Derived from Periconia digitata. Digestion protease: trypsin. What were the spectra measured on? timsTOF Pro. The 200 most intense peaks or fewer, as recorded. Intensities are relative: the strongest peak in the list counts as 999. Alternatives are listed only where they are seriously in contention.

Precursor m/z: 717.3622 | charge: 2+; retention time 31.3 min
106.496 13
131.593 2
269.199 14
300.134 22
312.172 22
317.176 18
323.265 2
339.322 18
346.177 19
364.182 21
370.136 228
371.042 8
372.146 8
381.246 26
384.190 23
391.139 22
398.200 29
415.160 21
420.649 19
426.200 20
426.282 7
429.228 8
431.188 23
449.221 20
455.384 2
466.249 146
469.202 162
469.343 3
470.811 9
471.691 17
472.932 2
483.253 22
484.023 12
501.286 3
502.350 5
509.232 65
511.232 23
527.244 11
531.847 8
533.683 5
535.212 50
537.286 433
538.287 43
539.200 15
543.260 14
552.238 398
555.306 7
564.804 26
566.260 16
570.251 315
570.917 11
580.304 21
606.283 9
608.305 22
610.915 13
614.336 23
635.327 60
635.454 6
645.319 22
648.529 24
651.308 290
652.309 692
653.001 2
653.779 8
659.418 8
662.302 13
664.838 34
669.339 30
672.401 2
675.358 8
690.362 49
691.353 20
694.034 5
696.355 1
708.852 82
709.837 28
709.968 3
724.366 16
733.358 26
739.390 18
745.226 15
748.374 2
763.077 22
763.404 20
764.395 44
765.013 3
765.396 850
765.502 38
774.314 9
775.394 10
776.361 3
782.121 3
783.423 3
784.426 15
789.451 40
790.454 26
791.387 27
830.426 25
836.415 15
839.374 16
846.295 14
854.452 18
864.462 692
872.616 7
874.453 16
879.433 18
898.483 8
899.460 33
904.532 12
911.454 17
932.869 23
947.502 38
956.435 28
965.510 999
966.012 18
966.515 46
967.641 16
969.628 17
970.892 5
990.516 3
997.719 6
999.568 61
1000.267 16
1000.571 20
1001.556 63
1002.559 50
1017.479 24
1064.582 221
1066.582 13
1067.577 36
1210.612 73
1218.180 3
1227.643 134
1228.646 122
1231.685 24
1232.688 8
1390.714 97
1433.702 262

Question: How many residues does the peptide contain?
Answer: 12 amino acid residues.

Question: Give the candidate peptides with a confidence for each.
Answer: [+43.0058]-YYVTVIDAPGHR, good

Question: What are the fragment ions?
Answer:
ion	m/z
y2	312.172
internal-YVT	364.182
b2	370.136
internal-TVID	429.228
y4-NH3	449.221
y4	466.249
b3	469.202
y9²⁺	483.253
y5	537.286
y5 M+1	538.287
b4-H2O	552.238
b4	570.251
b5-H2O	651.308
y6	652.309
prec-NH3²⁺	708.852
y7-NH3	748.374
b6-H2O	764.395
y7	765.396
y8	864.462
b7-H2O	879.433
y9-H2O	947.502
y9	965.510
y9 M+1	966.515
y10	1064.582
y11-NH3	1210.612
y11	1227.643
y11 M+1	1228.646
prec	1433.702

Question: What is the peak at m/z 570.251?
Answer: m/z 570.251 is identified as b4, representing the first 4 residues (YYVT), charge 1+.